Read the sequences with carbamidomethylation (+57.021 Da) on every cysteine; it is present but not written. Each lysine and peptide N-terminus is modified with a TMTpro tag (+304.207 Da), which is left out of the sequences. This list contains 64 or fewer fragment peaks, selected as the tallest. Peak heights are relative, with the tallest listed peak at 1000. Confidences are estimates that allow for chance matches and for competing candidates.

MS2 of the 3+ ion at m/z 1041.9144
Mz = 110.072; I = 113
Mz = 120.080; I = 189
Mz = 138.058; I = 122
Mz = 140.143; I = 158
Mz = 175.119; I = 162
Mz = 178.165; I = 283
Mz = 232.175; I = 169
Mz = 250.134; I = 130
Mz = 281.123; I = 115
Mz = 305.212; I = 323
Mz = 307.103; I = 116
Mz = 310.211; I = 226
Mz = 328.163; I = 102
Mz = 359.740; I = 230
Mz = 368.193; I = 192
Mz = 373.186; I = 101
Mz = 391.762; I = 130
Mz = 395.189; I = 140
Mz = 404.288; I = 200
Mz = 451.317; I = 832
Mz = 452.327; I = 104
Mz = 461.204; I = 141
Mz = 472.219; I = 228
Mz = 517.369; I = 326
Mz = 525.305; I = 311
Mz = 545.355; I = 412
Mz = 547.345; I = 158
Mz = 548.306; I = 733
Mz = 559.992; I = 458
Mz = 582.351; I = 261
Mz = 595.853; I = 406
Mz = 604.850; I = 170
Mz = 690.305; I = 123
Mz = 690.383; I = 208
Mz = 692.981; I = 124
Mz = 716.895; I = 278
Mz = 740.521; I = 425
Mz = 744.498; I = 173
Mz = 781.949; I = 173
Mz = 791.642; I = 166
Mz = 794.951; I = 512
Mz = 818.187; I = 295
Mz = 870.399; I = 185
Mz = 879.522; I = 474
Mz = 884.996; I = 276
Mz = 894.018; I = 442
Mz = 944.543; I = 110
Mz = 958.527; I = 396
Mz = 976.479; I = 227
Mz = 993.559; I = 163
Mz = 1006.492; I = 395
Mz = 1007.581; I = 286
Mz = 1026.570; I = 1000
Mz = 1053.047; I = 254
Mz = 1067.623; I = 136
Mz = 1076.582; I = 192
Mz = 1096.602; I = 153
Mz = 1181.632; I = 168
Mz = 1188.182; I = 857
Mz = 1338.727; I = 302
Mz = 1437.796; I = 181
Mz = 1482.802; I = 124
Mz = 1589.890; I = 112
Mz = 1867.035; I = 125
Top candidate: VIPSQEHLNGPLPVPFTNGEIQ[Deamidated]K (confidence 75%); else VIPSQEHLNGPLPVPFTN[Deamidated]GEIQK (confidence 20%)
Positional isomers that this scan does not fully resolve.
Source protein: Na(+)/H(+) exchange regulatory cofactor NHE-RF1 (NHERF1, O14745)
Position in protein: 244-266
Taxon: Homo sapiens
Neutral mass: 3122.721 Da
Labelled peaks, assuming the first: imm. H = 110.072, imm. F = 120.080, intact tag = 305.212, LPV internal = 310.211, b1 = 404.288, y1 = 451.317, b2 = 517.369, b7++ = 548.306, b8-H2O++ = 595.853, b8++ = 604.850, b10++ = 690.383, y5 = 879.522, b14-NH3++ = 884.996, y15++ = 958.527, y6 = 993.559, y7-H2O = 1076.582, y9 = 1338.727, y10 = 1437.796, b12 = 1589.890

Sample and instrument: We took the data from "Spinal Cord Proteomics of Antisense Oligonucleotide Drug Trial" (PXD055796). organism=Homo sapiens. Experimental condition: run type: fraction series; material: spinal cord tissue; extract: high-pH reversed-phase peptide fraction; fraction: 06. Protease: trypsin. Fragmentation was carried out by HCD, with Orbitrap Astral as the instrument.